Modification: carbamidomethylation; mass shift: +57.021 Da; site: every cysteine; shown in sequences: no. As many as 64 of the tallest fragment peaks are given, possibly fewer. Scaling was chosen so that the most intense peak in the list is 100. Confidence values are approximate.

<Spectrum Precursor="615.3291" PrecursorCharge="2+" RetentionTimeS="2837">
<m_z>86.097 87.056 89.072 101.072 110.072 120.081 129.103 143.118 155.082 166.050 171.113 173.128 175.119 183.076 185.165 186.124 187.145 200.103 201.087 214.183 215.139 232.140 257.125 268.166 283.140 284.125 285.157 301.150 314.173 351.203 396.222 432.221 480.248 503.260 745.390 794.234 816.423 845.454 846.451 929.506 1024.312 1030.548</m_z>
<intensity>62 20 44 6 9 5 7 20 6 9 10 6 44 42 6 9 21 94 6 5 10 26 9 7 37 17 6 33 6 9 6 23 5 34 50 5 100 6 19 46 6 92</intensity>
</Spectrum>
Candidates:
* AQTLAELAAEGR | 99%
Modifications: none
Formula: C51H88N16O19
Calculated monoisotopic mass: 1228.6412 Da
Bond coverage: 8 of 11
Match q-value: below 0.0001
Observed mass: 1228.644 Da
Residues whose order the peaks leave open: A1-Q2, E6-L7, A9-E10
Fragment assignments: 175.119: y1 +R | 232.140: y2 +G | 432.221: y4 +AE | 503.260: y5 +A | 745.390: y7 +EL | 816.423: y8 +A | 929.506: y9 +L | 1030.548: y10 +T | 200.103: b2 +AQ | 301.150: b3 +T | 183.076: b2-17 | 283.140: b3-18 | 284.125: b3-17 | 396.222: b4-18 | 187.145: int TL-28 | 201.087: int AE | 215.139: int TL | 314.173: int LAE | 86.097: L/I immonium | 101.072: Q immonium

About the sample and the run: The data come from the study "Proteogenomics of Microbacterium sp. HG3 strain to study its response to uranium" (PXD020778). In terms of species, the sample is from Microbacterium sp. The sample: strain: HG3. Digested with trypsin. Tandem mass spectra were obtained on Q Exactive HF.